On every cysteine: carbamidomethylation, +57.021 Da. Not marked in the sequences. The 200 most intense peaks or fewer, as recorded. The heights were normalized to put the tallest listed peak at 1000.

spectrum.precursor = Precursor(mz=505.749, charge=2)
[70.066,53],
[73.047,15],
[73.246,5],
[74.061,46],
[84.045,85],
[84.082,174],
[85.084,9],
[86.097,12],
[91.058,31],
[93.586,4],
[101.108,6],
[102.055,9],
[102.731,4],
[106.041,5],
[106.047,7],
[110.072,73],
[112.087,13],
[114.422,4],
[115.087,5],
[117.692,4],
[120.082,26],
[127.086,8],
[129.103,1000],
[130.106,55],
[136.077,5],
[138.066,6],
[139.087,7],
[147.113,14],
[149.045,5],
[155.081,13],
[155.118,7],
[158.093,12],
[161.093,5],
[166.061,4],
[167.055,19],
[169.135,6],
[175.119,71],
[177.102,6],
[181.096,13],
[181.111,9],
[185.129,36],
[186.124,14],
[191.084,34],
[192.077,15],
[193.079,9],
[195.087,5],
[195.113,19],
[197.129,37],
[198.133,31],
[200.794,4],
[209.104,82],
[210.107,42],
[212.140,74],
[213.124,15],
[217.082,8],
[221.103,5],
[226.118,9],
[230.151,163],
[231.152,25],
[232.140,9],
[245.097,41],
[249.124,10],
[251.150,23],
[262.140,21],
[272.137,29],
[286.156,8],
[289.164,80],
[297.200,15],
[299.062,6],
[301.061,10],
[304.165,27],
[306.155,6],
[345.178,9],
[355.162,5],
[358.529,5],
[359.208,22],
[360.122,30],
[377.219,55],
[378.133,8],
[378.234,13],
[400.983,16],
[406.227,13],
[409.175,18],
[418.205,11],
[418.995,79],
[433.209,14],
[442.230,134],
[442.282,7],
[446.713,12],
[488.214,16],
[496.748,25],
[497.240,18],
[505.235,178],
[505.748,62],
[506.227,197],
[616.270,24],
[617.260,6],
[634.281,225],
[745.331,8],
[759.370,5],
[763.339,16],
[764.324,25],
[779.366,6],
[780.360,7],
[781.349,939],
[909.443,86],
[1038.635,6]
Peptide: TKFESENR
Match confidence: very high
Alternative assignments: none
Mods: none
Theoretical neutral mass: 1009.4829 Da
Intensity explained: 47%
Taxon: Streptomyces rimosus
Neutral mass: 1009.483 Da
Fragment assignments: 74.061 -> a1, 84.045 -> E-18 immonium, 84.082 -> K-17 immonium, 85.084 -> K-17 immonium iso1, 101.108 -> K immonium, 102.055 -> E immonium, 112.087 -> R-17 immonium, 120.082 -> F immonium, 158.093 -> y1-17, 175.119 -> y1, 212.140 -> b2-18, 213.124 -> b2-17, 217.082 -> internal ES, 230.151 -> b2, 231.152 -> b2 iso1, 272.137 -> y2-17, 289.164 -> y2, 359.208 -> b3-18, 377.219 -> b3, 418.205 -> y3, 446.713 -> y7-17^2+, 488.214 -> y4-17, 496.748 -> p-18^2+, 497.240 -> p-17^2+, 505.748 -> p^2+, 616.270 -> y5-18, 634.281 -> y5, 763.339 -> y6-18, 764.324 -> y6-17, 781.349 -> y6, 909.443 -> y7

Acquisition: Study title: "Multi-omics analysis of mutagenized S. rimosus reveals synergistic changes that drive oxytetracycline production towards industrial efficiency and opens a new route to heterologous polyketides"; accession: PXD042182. organism=Streptomyces rimosus subsp. rimosus. The enzyme used for digestion was trypsin. Spectra were acquired on Q Exactive HF. Fragment m/z values are singly charged equivalents where a charge could be assigned, and as recorded otherwise.